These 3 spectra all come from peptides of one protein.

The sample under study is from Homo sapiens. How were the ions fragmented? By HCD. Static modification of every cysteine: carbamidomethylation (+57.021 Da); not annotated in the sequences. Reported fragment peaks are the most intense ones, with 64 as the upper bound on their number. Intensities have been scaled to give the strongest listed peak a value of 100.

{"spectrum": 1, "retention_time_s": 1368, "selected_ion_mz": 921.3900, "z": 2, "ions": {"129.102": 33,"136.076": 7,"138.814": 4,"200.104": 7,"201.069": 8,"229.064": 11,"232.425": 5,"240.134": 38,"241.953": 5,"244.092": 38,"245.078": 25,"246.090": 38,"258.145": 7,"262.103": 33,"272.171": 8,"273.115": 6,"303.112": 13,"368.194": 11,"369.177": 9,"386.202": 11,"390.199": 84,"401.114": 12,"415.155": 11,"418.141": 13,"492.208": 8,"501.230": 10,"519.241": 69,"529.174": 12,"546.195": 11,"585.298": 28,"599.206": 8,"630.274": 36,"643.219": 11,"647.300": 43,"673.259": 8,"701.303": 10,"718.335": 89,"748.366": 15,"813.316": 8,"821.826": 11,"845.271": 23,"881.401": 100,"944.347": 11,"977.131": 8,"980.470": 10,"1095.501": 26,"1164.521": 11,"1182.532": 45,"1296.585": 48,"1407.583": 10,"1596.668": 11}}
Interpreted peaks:
262.10	y2 +QD
390.20	y3 +K
519.24	y4 +E
647.30	y5 +Q
718.34	y6 +A
881.40	y7 +Y
980.47	y8 +V
1095.50	y9 +D
1182.53	y10 +S
1296.59	y11 +N
1596.67	y14 +GDQ
246.09	b2 +MN
303.11	b3 +G
418.14	b4 +D
546.20	b5 +Q
244.09	y2-H2O
245.08	y2-NH3
501.23	y4-H2O
630.27	y5-NH3
701.30	y6-NH3
1164.52	y10-H2O
229.06	b2-NH3
401.11	b4-NH3
529.17	b5-NH3
643.22	b6-NH3
845.27	b8-NH3
944.35	b9-NH3
200.10	internal AQ
240.13	internal EK-H2O
258.15	internal EK
368.19	internal QEK-H2O
386.20	internal QEK
415.16	internal NGDQ
492.21	internal YAQE
136.08	imm. Y
Best match: MNGDQNSDVYAQEKQD, 0.99

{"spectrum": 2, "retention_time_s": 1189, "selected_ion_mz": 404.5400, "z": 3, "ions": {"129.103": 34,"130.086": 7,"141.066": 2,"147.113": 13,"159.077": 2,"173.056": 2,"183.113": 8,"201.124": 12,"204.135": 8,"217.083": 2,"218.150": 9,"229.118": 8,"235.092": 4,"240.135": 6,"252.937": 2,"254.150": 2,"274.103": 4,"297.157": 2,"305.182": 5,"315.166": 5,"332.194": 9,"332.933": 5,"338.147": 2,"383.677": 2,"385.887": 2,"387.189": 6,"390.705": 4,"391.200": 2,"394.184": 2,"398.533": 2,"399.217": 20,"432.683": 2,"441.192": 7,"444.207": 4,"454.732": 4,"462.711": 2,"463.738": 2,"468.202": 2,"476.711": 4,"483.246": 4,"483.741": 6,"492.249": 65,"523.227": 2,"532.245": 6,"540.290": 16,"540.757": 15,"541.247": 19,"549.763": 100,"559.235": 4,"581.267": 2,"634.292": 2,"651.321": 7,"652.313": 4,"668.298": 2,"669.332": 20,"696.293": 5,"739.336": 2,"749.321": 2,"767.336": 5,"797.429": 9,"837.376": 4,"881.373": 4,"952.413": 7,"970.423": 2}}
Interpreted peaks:
147.11	y1 +K
218.15	y2 +A
332.19	y3 +N
540.29	y5 +HA
669.33	y6 +E
797.43	y7 +K
399.22	y7++
463.74	y8++ +E
492.25	y9++ +G
549.76	y10++ +D
229.12	b2 +ID
129.10	y1-H2O
130.09	y1-NH3
315.17	y3-NH3
651.32	y6-H2O
390.71	y7-NH3++
454.73	y8-H2O++
483.25	y9-H2O++
483.74	y9-NH3++
540.76	y10-H2O++
541.25	y10-NH3++
201.12	a2
398.53	p-H2O+++
173.06	internal DG
338.15	internal EHA
387.19	internal EKE
394.18	internal HANA
444.21	internal GEKE
Best match: IDGEKEHANAK, 0.99

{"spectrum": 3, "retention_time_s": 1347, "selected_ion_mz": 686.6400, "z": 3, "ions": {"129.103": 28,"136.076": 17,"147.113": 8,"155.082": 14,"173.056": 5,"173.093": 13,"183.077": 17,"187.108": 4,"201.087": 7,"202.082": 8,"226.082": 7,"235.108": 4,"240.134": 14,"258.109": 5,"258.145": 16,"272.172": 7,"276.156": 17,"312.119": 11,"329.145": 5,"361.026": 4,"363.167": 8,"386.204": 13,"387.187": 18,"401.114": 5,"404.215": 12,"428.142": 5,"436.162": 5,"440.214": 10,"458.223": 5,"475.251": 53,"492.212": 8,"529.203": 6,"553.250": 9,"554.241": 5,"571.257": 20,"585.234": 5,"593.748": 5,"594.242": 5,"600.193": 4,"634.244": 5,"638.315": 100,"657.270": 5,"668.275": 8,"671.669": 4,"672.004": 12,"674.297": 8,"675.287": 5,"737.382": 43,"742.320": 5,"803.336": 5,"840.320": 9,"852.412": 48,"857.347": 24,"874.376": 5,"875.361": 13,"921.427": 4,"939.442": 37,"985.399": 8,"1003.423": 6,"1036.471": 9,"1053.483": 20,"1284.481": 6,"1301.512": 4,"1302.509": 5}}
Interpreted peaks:
147.11	y1 +K
276.16	y2 +E
404.22	y3 +Q
475.25	y4 +A
638.32	y5 +Y
737.38	y6 +V
852.41	y7 +D
939.44	y8 +S
1053.48	y9 +N
129.10	y1-H2O
258.15	y2-H2O
386.20	y3-H2O
387.19	y3-NH3
458.22	y4-NH3
921.43	y8-H2O
173.06	internal GD
202.08	internal NS
235.11	internal YA
258.11	internal QE
329.15	internal AQE
363.17	internal YAQ
492.21	internal YAQE
136.08	imm. Y
Best match: SSLRM(+15.99)NGDQNSDVYAQEK, 0.90

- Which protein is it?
  Farnesyl pyrophosphate synthase (FDPS, P14324).

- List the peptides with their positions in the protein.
  SSLRMNGDQNSDVYAQEK (63-80), MNGDQNSDVYAQEKQD (67-82), IDGEKEHANAK (285-295).

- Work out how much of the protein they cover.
  The peptides include 31 of the 419 residues of the protein (7%).